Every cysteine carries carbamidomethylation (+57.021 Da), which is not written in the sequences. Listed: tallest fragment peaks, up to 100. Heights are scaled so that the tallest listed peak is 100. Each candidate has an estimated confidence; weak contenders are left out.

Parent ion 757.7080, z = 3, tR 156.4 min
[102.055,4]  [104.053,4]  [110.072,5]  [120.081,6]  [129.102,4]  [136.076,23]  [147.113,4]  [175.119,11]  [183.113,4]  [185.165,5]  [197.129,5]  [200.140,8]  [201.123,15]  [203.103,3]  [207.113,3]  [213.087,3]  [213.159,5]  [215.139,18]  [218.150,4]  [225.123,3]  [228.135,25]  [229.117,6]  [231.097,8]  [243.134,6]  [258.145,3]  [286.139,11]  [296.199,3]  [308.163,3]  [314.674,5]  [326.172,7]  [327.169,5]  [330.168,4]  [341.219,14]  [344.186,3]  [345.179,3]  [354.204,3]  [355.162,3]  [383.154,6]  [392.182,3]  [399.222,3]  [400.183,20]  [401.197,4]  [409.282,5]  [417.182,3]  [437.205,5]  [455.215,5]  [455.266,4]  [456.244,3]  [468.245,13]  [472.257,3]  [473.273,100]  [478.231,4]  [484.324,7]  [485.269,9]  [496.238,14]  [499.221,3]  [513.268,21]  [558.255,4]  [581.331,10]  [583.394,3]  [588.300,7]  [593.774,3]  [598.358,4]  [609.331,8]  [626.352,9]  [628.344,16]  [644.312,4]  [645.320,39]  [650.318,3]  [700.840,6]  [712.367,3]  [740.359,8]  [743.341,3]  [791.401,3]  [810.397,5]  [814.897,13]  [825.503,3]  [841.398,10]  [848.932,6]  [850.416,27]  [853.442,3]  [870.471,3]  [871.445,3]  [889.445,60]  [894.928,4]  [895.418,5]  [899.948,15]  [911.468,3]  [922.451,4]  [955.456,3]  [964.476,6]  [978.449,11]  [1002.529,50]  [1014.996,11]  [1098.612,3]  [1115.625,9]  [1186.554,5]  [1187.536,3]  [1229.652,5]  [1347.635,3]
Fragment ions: 102.055 (a1), 104.053 (imm M), 110.072 (imm H), 120.081 (imm F), 175.119 (y1), 215.139 (a2), 225.123 (b2-18), 243.134 (b2), 326.172 (b3-18), 330.168 (int. TEV), 344.186 (b3), 399.222 (int. VALD), 455.215 (b4-18), 558.255 (y9(2+)), 593.774 (y10(2+)), 650.318 (y11(2+)), 700.840 (y12(2+)), 814.897 (y14(2+)), 841.398 (y7), 850.416 (y15(2+)), 853.442 (b8-18), 871.445 (b8), 899.948 (y16(2+)), 955.456 (y17-18(2+)), 964.476 (y17(2+)), 978.449 (y8), 1014.996 (y18(2+)), 1186.554 (y10)
Shortlist:
* ELTEVALDTIAHHTSFEAMR	99%
Bonds covered: 12 of 19 | From protein: Sulfotransferase (SULT1B, A0A8V0XP18) | Position in protein: 215-234 | Precursor neutral mass: 2270.102 Da | Order not fixed by the main ion series: E1-L2, L7-D8, T14-M19
Likely co-fragmented peptide: GDINLLMLGDPGTAK (2+), giving 147.113 (y1), 218.150 (y2), 286.139 (b3), 400.183 (b4), 473.273 (y5), 513.268 (b5), 588.300 (y6), 626.352 (b6), 645.320 (y7), 889.445 (y9), 1002.529 (y10), 1229.652 (y12)

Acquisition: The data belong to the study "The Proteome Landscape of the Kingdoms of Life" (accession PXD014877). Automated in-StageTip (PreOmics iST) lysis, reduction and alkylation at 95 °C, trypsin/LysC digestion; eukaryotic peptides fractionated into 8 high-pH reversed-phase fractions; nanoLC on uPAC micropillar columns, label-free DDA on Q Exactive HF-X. The sample was digested using trypsin. The method of fragmentation was HCD.